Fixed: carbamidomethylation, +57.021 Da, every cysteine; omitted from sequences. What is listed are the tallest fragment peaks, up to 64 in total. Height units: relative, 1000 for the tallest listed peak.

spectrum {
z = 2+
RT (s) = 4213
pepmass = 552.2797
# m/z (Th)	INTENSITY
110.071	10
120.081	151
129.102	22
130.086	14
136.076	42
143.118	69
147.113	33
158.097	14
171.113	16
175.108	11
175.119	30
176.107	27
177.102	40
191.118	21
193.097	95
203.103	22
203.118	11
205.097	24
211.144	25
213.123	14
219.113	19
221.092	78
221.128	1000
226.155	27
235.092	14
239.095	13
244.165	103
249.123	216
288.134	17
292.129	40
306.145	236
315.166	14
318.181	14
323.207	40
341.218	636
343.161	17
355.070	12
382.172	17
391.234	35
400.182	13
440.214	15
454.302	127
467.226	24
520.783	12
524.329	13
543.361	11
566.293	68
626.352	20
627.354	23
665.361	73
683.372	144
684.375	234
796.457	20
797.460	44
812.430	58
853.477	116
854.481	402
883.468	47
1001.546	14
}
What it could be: {"GYAFVVYER": 0.90}
Modifications: none; Bond coverage: 6 of 8; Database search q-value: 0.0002; Protein match: U1 small nuclear ribonucleoprotein (RRM superfamily) (A0A0F7ST11)
Ion assignments:
- 175.12: y1 +R
- 467.23: y3 +YE
- 566.29: y4 +V
- 665.36: y5 +V
- 812.43: y6 +F
- 883.47: y7 +A
- 221.09: b2 +GY
- 292.13: b3 +A
- 193.10: a2
- 120.08: immonium F
- 136.08: immonium Y
Further peaks fit a co-eluting peptide: TFGIGGDLPPK (2+), giving y1 147.11, y2 244.17, b2 249.12, b3 306.15, y3 341.22, y4 454.30, y6 626.35, y7 683.37, y8 796.46, y9 853.48

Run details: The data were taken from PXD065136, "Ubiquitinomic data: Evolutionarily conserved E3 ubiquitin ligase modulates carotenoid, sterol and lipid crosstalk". The biological source of the sample is Phaffia rhodozyma. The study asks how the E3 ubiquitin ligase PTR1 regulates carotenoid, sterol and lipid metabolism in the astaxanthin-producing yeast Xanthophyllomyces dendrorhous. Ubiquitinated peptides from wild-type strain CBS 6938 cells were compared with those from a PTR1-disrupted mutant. Recorded for this sample: strain: CBS 6938; material: cells; time: 12 h culture; extract: K-ε-GG ubiquitin remnant peptide enrichment. Enzyme used for proteolysis: trypsin. Instrument: Q Exactive HF-X; fragmentation: HCD.